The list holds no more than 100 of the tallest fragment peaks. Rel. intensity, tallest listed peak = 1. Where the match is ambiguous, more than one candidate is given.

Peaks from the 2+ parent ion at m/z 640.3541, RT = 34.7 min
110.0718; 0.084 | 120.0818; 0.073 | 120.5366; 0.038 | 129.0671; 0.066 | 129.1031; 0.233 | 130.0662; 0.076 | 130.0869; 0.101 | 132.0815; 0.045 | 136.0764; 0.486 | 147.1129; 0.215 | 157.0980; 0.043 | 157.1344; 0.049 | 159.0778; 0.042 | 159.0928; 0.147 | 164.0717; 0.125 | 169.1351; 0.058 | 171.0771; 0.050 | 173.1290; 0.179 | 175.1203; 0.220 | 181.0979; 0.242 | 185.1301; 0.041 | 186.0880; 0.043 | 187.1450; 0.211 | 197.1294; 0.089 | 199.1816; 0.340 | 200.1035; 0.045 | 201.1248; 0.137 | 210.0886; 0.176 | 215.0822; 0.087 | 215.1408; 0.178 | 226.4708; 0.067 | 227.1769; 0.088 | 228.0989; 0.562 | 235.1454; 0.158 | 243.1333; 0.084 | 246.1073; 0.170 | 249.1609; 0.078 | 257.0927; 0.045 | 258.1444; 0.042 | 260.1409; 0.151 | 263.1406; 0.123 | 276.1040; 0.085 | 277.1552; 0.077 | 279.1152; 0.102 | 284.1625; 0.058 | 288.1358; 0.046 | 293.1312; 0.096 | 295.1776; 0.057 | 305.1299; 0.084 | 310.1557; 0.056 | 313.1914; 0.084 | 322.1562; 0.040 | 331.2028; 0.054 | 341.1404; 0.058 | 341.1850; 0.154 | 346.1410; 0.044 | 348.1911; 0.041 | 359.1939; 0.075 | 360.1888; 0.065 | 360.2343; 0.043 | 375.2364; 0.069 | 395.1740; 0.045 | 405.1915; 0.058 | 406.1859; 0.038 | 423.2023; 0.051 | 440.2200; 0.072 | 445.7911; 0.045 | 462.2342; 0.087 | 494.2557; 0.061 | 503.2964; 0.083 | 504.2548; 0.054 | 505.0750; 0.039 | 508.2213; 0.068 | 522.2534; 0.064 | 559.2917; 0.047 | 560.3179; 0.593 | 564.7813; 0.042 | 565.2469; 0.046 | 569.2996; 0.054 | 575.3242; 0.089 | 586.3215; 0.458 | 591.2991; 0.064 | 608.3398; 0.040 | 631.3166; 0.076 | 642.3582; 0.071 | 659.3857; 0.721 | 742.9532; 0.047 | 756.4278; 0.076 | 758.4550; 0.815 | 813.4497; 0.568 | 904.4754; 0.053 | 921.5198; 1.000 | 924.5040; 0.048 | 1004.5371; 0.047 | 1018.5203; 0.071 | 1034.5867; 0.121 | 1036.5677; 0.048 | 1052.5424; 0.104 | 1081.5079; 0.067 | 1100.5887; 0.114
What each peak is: 175.1203 = y1 +R, 375.2364 = y3 +TV, 503.2964 = y4 +Q, 560.3179 = y5 +G, 659.3857 = y6 +V, 758.4550 = y7 +V, 921.5198 = y8 +Y, 246.1073 = b3 +GST, 359.1939 = b4 +L, 522.2534 = b5 +Y, 642.3582 = y6-NH3, 228.0989 = b3-H2O, 341.1850 = b4-H2O, 129.1031 = int(VG-CO), 157.0980 = int(VG), 173.1290 = int(TV-CO), 186.0880 = int(GQ), 187.1450 = int(TL-CO), 197.1294 = int(TL-H2O), 201.1248 = int(TV), 215.1408 = int(TL), 235.1454 = int(YV-CO), 249.1609 = int(LY-CO), 263.1406 = int(YV), 277.1552 = int(LY), 136.0764 = immonium Y
What it could be:
1) GSTLYVVGQTVR (99%)
Mods: none
Elemental formula: C56H94N16O18
Precursor mass error: +0.3 ppm
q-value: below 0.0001
Source protein: Dirigent protein (ver2, O80370)
Position in protein: 95-106
Observed mass: 1278.694 Da
Residues whose order the peaks leave open: G1-T3, T10-V11

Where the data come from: Digestion was done with trypsin. Fragmentation method: HCD.